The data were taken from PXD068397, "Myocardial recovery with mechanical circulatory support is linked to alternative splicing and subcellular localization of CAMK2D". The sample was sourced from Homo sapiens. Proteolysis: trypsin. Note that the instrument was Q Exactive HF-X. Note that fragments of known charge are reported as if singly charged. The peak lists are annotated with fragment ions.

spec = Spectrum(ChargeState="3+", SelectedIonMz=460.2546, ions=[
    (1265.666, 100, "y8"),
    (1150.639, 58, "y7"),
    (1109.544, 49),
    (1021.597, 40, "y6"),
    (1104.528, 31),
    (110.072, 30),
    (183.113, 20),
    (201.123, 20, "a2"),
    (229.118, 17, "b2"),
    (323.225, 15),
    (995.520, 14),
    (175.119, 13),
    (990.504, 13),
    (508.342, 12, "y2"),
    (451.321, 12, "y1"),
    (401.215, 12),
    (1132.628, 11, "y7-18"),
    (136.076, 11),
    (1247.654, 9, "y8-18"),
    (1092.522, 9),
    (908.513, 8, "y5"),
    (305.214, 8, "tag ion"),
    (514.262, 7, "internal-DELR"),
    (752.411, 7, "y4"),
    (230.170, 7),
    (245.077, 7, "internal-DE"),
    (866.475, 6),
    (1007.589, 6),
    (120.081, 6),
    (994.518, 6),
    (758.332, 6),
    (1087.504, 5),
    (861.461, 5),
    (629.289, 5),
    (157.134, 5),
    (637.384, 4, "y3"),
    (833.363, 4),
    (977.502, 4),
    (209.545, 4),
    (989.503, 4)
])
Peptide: LDELRDEGK[+304.2071] (prob. 0.99)
Modifications: a TMTpro tag on K9; Explained intensity: 53%; Backbone bonds with an ion: 8 of 8; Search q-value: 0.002